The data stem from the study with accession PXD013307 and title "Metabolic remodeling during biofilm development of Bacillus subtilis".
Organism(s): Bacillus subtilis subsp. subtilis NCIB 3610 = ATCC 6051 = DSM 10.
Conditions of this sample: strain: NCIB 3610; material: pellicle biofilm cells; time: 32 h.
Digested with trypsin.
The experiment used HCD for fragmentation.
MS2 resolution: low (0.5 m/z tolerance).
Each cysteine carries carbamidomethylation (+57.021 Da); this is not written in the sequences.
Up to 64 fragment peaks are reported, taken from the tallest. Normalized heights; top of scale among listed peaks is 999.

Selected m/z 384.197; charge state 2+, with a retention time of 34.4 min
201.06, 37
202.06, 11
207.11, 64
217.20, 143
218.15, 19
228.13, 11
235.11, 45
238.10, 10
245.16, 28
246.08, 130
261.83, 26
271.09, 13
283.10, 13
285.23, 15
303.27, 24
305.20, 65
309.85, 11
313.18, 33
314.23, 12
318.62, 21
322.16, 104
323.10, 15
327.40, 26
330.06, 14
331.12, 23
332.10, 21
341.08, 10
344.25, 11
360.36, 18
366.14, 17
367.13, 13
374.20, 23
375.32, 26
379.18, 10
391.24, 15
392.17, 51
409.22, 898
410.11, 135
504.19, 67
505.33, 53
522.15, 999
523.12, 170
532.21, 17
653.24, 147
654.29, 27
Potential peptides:
#1 GGMLSFR (very likely, 95%)
Modifications: none | Theoretical neutral mass: 766.3796 Da | Matched intensity: 79% | Cleavages seen: 4 of 6 | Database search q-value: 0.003 | Order not fixed by the main ion series: F6-R7
Explained peaks: y4+ 522.15; y3+ 409.22; y4+ 13C 523.12; y5+ 653.24; y3+ 13C 410.11; b3+ 246.08; y2+ 322.16; y4-H2O+ 504.19; y2-NH3+ 305.20; y3-NH3+ 392.17; y5+ 13C 654.29; y4++ 261.83; parent-H2O++ 375.32; a4+ 331.12